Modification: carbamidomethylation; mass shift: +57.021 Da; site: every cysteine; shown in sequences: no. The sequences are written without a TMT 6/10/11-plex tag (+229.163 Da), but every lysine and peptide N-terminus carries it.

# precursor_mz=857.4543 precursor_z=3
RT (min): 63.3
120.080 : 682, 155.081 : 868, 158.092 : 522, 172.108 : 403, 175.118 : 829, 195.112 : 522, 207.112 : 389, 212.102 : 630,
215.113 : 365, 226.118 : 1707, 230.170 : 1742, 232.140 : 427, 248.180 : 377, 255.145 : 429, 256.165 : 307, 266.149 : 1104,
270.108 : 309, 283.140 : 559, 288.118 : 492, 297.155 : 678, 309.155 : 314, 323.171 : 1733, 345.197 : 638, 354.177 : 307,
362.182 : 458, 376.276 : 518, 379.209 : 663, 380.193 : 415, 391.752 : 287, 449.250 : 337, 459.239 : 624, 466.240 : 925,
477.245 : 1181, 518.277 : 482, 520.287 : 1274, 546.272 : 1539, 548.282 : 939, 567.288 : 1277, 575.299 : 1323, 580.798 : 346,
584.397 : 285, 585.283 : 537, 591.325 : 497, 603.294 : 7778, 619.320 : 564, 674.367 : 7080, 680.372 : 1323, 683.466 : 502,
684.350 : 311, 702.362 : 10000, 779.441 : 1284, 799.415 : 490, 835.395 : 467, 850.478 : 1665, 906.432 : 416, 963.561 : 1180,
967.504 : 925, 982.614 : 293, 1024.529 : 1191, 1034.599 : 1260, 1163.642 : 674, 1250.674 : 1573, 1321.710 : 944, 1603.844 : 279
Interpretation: DGGSGVPPAGPGAASEALAVLTSFGR
Match confidence: 0.99
Could also be: none
Monoisotopic mass: 2569.3339 Da
Error: +2.8 ppm
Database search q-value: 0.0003
Organism: Rattus norvegicus
Measured neutral mass: 2569.341 Da
Peaks accounted for:
m/z 120.080: immonium F
m/z 155.081: internal-GP
m/z 158.092: y1-NH3
m/z 175.118: y1
m/z 195.112: internal-PP
m/z 212.102: internal-GPG
m/z 215.113: y2-NH3
m/z 226.118: internal-PAG
m/z 230.170: whole tag
m/z 232.140: y2
m/z 256.165: internal-ALA
m/z 266.149: internal-PPA
m/z 270.108: internal-ASE-H2O
m/z 283.140: internal-AGPG
m/z 288.118: internal-ASE
m/z 297.155: internal-PGAA
m/z 323.171: internal-PPAG
m/z 345.197: b1
m/z 362.182: y3-NH3
m/z 379.209: y3
m/z 380.193: internal-PAGPG
m/z 459.239: b3
m/z 466.240: y4
m/z 477.245: internal-PPAGPG
m/z 518.277: a4
m/z 546.272: b4
m/z 567.288: y5
m/z 575.299: a5
m/z 585.283: b5-H2O
m/z 603.294: b5
m/z 674.367: a6
m/z 680.372: y6
m/z 684.350: b6-H2O
m/z 702.362: b6
m/z 779.441: y7
m/z 799.415: b7
m/z 850.478: y8
m/z 963.561: y9
m/z 967.504: b9
m/z 1024.529: b10
m/z 1034.599: y10
m/z 1163.642: y11
m/z 1250.674: y12
m/z 1321.710: y13
m/z 1603.844: y17

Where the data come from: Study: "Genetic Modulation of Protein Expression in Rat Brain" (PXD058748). organism=Rattus norvegicus. Proteolytic enzyme: trypsin. Measured on Orbitrap Fusion (HCD).